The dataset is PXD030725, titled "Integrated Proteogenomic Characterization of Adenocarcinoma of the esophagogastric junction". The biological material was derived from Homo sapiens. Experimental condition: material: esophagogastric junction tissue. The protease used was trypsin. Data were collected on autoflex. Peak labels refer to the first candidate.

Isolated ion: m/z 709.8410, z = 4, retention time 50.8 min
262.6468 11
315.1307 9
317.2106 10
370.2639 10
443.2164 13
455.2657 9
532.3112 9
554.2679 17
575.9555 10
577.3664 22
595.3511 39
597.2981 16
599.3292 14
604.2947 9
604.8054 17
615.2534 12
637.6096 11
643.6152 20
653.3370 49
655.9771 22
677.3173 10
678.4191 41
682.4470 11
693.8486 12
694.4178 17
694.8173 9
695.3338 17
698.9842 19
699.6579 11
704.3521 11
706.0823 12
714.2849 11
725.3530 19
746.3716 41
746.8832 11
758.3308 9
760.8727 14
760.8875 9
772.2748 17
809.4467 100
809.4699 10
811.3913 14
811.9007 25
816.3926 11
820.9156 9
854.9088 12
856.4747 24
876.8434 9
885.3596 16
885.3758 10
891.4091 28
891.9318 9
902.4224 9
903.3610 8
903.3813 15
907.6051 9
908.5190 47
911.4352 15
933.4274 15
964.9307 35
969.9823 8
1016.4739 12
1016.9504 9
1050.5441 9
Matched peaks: [(577.37, "y4"), (678.42, "y5 +T"), (1050.54, "y8 +NEE"), (725.35, "y11++ +FHD"), (760.87, "y12++ +A"), (811.39, "y13++ +T"), (891.41, "y14++ +C[Carbamidomethyl]"), (964.93, "y15++ +M[Oxidation]"), (643.62, "y15+++"), (595.35, "b5"), (694.42, "b6 +V"), (809.45, "b7 +D"), (908.52, "b8 +V"), (677.32, "b17+++"), (693.85, "prec-CH4SO++++"), (532.31, "internal TFLK[Acetyl]")]
Matches:
1. LVRPEVDVM[Oxidation]C[Carbamidomethyl]TAFHDNEETFLK[Acetyl]K (confidence 0.55)
2. LVRPEVDVM[Oxidation]C[Carbamidomethyl]TAFHDNEETFLKK[Acetyl] (confidence 0.30)
From protein: Albumin (ALB, P02768) | Species: Homo sapiens